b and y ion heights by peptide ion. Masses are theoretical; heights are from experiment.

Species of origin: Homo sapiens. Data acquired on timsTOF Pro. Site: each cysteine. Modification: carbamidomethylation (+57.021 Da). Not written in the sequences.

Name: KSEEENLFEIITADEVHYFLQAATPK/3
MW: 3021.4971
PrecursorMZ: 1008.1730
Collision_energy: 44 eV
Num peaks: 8
588.314 724 y10++
603.262 657 b5
702.370 999 y12++
795.402 670 y14++
830.389 255 b7
902.467 811 y16++
1219.584 288 b10
1589.796 329 y14

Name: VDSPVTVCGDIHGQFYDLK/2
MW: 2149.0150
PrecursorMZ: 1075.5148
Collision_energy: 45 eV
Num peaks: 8
375.224 591 y3
599.304 642 b6
685.356 999 y5
698.372 418 b7
870.436 306 y7
1007.495 601 y8
1120.579 347 y9
1337.615 285 b13

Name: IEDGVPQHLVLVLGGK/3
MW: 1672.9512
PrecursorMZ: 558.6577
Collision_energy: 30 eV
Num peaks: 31
243.134 376 b2
261.156 149 y3
358.161 64 b3
374.240 149 y4
415.182 203 b4
438.714 196 b8++
468.305 535 y9++
473.308 83 y5
514.251 111 b5
532.335 145 y10++
544.790 265 b10++
580.861 999 y11++
586.392 221 y6
601.332 70 b11++
630.395 153 y12++
658.906 387 y13++
685.461 467 y7
707.409 274 b13++
716.420 685 y14++
739.362 176 b7
764.430 127 b15++
780.941 484 y15++
798.545 390 y8
876.421 268 b8
935.604 418 y9
989.505 47 b9
1063.662 224 y10
1088.573 176 b10
1160.715 287 y11
1300.726 203 b12
1316.805 62 y13

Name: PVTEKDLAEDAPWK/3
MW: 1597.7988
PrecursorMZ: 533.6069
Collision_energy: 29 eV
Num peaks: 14
333.192 430 y2
430.245 930 y3
501.282 860 y4
549.769 830 b10++
585.288 999 b11++
670.341 884 b6
701.846 792 y12++
745.352 745 y6
751.380 761 y13++
816.389 738 y7
854.462 184 b8
929.473 676 y8
1044.500 722 y9
1169.568 530 b11

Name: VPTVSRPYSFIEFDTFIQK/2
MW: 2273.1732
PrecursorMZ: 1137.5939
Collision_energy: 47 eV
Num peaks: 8
298.176 826 b3
388.255 999 y3
535.324 660 y4
636.372 479 y5
640.378 900 b6
751.398 537 y6
900.494 314 b8
1140.594 330 y9

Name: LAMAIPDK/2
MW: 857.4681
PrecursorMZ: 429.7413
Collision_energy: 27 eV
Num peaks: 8
262.140 747 y2
316.169 747 b3
359.193 891 y3
387.206 999 b4
472.277 945 y4
543.314 513 y5
674.354 990 y6
745.391 369 y7

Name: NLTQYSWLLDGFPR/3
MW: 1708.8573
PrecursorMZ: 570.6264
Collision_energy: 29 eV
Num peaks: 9
476.262 385 y4
591.289 248 y5
620.304 102 b5
704.373 999 y6
707.336 402 b6
817.457 354 y7
893.415 265 b7
1003.536 256 y8
1253.631 208 y10

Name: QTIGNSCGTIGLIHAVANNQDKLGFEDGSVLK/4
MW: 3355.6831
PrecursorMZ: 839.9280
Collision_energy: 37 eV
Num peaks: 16
503.319 561 y5
596.832 730 y11++
654.346 555 y12++
718.375 719 y13++
775.396 491 y14++
811.920 450 b16++
818.346 999 b8
832.418 929 y15++
847.438 573 b17++
894.457 386 y8
904.460 847 b18++
951.478 473 y9
952.989 859 y18++
1021.519 608 y19++
1032.478 637 b10
1064.562 555 y10

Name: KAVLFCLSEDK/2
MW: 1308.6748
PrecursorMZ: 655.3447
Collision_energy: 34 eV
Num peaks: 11
412.292 852 b4
478.214 727 y4
559.360 514 b5
591.298 301 y5
751.329 433 y6
832.475 786 b7
898.398 588 y7
1011.482 999 y8
1048.550 389 b9
1110.550 500 y9
1181.587 345 y10

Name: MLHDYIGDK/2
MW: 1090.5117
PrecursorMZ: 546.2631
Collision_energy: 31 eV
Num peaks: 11
319.161 831 y3
382.191 999 b3
432.245 571 y4
497.218 756 b4
595.309 588 y5
660.281 462 b5
710.336 965 y6
773.365 613 b6
830.387 646 b7
847.394 974 y7
960.479 672 y8

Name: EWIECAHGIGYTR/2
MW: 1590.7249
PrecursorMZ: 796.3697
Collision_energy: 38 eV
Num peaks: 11
439.230 165 y3
496.251 999 y4
558.256 922 b4
666.357 789 y6
718.286 630 b5
803.416 496 y7
874.453 280 y8
926.383 770 b7
1034.484 452 y9
1096.488 535 b9
1163.526 649 y10

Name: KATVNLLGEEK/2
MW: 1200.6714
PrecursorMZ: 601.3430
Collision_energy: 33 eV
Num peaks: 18
200.139 309 b2
276.155 195 y2
301.187 199 b3
400.255 223 b4
405.198 287 y3
462.219 929 y4
514.298 562 b5
575.304 675 y5
627.382 254 b6
688.388 400 y6
740.466 333 b7
797.488 260 b8
802.430 999 y7
901.499 538 y8
926.531 260 b9
1002.547 626 y9
1055.573 272 b10
1073.584 318 y10